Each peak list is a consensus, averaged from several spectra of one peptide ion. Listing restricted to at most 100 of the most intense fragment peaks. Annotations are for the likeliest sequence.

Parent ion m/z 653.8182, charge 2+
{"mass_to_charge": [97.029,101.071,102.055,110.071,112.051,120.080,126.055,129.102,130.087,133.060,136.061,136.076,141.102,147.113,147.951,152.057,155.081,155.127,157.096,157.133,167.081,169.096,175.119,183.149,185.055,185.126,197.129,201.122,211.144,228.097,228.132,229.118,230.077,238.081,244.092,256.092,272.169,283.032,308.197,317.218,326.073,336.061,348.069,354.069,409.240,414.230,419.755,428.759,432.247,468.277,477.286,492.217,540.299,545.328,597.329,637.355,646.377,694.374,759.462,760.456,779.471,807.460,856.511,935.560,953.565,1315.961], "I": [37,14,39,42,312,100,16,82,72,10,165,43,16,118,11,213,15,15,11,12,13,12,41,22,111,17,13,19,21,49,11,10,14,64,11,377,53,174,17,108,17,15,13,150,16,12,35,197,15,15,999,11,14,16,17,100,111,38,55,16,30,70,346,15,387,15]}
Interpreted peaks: 477.286 is y9 2+; 953.565 is y9; 256.092 is b3-H3PO4; 856.511 is y8; 428.759 is y8 2+; 283.032 is b2; 354.069 is b3; 147.113 is y1; 185.055 is b2-H3PO4; 646.377 is y6; 317.218 is y3; 637.355 is int. PPLTLD; 129.102 is y1-H2O; 130.087 is y1-NH3; 759.462 is y7; 419.755 is y8-H2O 2+; 183.149 is int. PL-CO; 211.144 is int. PL; 201.122 is int. LD-CO; 597.329 is int. PLTLDG; 326.073 is a3; 308.197 is int. PPL; 545.328 is y5; 141.102 is int. AP-CO; 760.456 is y7 isotope; 409.240 is int. PPLT; 468.277 is y9-H2O 2+; 336.061 is b3-H2O; 935.560 is y9-H2O; 432.247 is y4; 540.299 is int. PLTLD; 169.096 is int. AP; 414.230 is y4-H2O; 229.118 is int. LD
Putative IDs: {"S(ph)DAPPLTLDGIK": "very high, 99%"}
Mods: phosphorylation on S1
Molecular formula: C54H92N13O22P
Theoretical neutral mass: 1305.6217 Da
Bond coverage: 9 of 11
Source protein: Acyl carrier protein, mitochondrial (Ndufab1, Q9CR21)
Organism: Mus musculus

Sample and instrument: The analysed material came from Mus musculus. Precursors were fragmented using HCD.